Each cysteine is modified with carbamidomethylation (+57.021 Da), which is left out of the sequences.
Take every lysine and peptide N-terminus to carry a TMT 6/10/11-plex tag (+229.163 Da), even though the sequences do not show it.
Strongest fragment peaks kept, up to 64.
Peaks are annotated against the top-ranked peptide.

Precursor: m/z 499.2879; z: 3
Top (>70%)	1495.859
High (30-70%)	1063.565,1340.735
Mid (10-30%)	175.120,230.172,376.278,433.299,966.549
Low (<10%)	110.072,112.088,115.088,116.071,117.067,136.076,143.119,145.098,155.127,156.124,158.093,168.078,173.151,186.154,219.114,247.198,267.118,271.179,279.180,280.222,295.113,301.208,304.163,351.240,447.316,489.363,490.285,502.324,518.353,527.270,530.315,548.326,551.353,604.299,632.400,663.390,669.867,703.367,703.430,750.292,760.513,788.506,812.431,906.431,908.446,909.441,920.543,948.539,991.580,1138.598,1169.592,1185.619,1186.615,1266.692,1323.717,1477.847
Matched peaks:
  230.172 tag ion
  351.240 b3++
  376.278 y1
  433.299 y2
  530.315 y3-H2O
  548.326 y3
  760.513 a4
  788.506 b4
  909.441 y7
  920.543 a5
  948.539 b5
  1063.565 b6
  1495.859 precursor
Potential peptides: {"KGGSCN[+0.9840]GK": "very strong"}
Modified residues: deamidation on N6 | Monoisotopic mass: 1494.8433 Da | Bonds covered: 6 of 7 | Protein: Acetoin:2,6-dichlorophenolindophenol oxidoreductase subunit alpha (acoA, P27745)

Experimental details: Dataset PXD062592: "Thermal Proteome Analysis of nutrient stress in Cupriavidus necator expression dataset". The sample derives from Cupriavidus necator H16. The sample: strain: H16; material: cells. Digest: trypsin. Instrument used: Q Exactive. Note that fragments of known charge are reported as if singly charged.